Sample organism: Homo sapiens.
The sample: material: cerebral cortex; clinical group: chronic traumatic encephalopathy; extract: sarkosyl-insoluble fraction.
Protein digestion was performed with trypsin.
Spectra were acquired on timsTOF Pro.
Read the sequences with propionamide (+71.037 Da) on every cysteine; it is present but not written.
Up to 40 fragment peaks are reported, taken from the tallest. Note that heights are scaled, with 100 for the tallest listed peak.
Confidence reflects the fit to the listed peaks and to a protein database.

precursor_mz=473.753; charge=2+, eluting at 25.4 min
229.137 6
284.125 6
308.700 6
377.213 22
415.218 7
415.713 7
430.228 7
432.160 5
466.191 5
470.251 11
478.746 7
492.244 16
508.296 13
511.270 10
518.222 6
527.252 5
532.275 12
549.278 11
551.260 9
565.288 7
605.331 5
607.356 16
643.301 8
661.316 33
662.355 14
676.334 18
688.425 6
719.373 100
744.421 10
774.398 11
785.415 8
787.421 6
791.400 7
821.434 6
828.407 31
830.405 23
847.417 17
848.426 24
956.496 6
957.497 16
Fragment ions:
y3: 377.213
y8-H2O++: 415.218
y8-NH3++: 415.713
y4: 492.244
y5: 605.331
y6: 662.355
y7: 719.373
y8-NH3: 830.405
y8: 847.417
Assignment: VQGGLDTTR, very strong, 99%
Modified residues: none; Bond coverage: 6 of 8; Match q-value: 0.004; From protein: Perilipin-4 (PLIN4, Q96Q06); Residues: 121-129; Organism: Homo sapiens